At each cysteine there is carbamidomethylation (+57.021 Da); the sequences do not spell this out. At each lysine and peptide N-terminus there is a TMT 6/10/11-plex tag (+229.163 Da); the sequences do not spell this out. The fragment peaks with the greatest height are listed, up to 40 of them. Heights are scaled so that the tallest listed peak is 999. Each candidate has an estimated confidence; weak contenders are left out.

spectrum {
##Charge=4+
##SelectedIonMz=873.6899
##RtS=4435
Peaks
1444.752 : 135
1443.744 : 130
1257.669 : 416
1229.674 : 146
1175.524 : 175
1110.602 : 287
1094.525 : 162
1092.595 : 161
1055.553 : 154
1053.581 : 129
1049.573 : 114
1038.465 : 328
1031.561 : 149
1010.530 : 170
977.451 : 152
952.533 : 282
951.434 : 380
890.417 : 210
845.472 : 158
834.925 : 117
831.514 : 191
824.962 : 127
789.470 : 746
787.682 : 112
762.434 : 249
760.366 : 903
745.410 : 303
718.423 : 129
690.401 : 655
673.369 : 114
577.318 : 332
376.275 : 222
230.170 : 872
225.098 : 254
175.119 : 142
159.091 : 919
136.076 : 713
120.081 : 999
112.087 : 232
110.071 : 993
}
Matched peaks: 175.12 = y1; 1094.53 = y9; 718.42 = b8²⁺; 1010.53 = b13²⁺; 112.09 = immonium R-NH3; 120.08 = immonium F; 136.08 = immonium Y; 159.09 = immonium W; 230.17 = intact tag
Possible peptides:
* LWYTVDKAPDAWDYSQGFVNEEMIR 60%
Observed mass: 3490.730 Da

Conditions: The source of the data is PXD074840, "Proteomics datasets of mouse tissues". The sample was sourced from Mus musculus. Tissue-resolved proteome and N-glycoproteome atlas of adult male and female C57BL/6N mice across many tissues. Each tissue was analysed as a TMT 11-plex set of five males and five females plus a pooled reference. Conditions of this sample: strain: C57BL/6N; sex: male and female mixed in TMT set. Enzymatic digestion was performed using trypsin. Fragmentation was carried out by HCD, with Orbitrap Exploris 240 as the instrument.